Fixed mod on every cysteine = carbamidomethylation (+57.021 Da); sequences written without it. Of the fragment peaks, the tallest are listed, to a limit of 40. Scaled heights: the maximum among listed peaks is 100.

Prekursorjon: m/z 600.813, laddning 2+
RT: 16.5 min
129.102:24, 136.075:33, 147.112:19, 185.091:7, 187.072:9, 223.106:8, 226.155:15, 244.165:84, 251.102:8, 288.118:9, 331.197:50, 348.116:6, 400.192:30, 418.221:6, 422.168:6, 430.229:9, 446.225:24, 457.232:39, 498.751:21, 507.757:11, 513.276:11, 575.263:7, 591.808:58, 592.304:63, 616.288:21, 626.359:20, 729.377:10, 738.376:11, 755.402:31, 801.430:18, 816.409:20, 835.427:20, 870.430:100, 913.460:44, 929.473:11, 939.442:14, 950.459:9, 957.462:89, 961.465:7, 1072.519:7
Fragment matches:
y1-H2O 129.102
y1 147.112
SP internal 185.091
y2-H2O 226.155
y2 244.165
y3 331.197
b4 400.192
y4 446.225
b5 513.276
y5 575.263
prec-H2O++ 591.808
prec-NH3++ 592.304
b6 626.359
b7-NH3 738.376
b7 755.402
y7 801.430
b8 870.430
b9-H2O 939.442
b9 957.462
Peptide call: RAGDLLEDSPK
Match probability: 0.99
Mods: none
Elemental formula: C50H85N15O19
Matched intensity: 68%
Bonds covered: 7 of 10
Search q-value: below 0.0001
Protein: Hepatoma-derived growth factor (HDGF, P51858)
Residues the ladder does not order: R1-D4

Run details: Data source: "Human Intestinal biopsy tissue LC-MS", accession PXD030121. organism=Homo sapiens. Experimental condition: material: colon biopsy tissue; clinical group: severe ulcerative colitis; treatment: none (no infliximab history). enzyme=trypsin. The measurements used Orbitrap Exploris 480 as the mass spectrometer and HCD for fragmentation.